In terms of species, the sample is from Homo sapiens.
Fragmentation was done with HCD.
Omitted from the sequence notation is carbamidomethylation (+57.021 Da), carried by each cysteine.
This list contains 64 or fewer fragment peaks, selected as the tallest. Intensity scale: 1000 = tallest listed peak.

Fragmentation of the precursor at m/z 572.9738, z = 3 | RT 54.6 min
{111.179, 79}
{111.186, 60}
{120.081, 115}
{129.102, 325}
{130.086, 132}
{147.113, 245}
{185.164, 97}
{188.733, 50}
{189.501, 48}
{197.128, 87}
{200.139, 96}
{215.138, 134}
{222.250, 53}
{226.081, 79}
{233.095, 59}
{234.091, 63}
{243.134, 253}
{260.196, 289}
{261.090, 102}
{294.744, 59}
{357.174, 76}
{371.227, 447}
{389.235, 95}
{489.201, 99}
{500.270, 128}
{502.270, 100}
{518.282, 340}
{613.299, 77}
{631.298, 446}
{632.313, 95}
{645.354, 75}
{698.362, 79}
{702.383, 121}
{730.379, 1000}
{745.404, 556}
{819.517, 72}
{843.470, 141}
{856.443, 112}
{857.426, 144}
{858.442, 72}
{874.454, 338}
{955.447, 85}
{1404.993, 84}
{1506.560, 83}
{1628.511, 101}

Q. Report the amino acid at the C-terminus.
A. Lysine (K)

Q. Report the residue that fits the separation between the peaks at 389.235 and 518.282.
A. Spacing 129.047 -> glutamine (Q) with deamidation, residue mass 129.043.

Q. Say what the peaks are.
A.
730.379 → b6
745.404 → y6
371.227 → b3
518.282 → y4
874.454 → y7
129.102 → y1-18
260.196 → y2
243.134 → int LE
147.113 → y1
857.426 → y7-17
843.470 → b7
215.138 → int LE-28
130.086 → y1-17
500.270 → y4-18
702.383 → a6
856.443 → y7-18
261.090 → int EM
502.270 → b4
489.201 → int EMEV
389.235 → y3
613.299 → b5-18
357.174 → b6-17^2
233.095 → int EM-28

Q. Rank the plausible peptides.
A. KLEMEVLENLQ[Deamidated]ELK [98%]